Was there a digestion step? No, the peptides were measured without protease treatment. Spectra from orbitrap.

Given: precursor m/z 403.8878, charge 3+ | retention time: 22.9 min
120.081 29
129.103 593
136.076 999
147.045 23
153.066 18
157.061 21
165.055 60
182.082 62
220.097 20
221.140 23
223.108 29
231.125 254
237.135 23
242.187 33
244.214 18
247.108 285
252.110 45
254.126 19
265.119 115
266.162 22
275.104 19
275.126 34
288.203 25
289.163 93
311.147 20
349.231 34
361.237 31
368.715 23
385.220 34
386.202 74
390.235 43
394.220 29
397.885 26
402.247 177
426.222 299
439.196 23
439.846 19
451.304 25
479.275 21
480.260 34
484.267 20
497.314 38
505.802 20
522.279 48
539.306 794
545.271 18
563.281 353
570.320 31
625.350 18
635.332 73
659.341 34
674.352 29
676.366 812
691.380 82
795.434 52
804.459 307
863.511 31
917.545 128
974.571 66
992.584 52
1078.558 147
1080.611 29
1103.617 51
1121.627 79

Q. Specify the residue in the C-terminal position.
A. It is leucine or isoleucine (L/I).

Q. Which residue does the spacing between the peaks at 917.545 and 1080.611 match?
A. The gap is 163.066, which matches tyrosine (Y), residue mass 163.063.

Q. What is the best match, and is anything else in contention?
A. EYLKHHNRI [very high, 99%]

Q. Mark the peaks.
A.
136.08	immonium Y
242.19	int. LK
252.11	int. HN
265.12	a2
266.16	int. KH
275.10	b2-H2O
275.13	int. HH
288.20	y2
385.22	y3-NH3
394.22	y6-NH3^2
397.89	precursor-H2O^3
402.25	y3
522.28	y4-NH3
539.31	y4
545.27	int. HHNR
659.34	y5-NH3
676.37	y5
804.46	y6
917.55	y7
1078.56	b8
1080.61	y8

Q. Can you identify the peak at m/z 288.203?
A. That peak, m/z 288.203, is y2: the last 2 residues (RI), charge 1+.

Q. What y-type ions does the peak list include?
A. y2, y3, y4, y5, y6, y7 and y8.

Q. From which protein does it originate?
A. GDNF-inducible zinc finger protein 1 (GZF1, Q9H116), residues 504 to 512.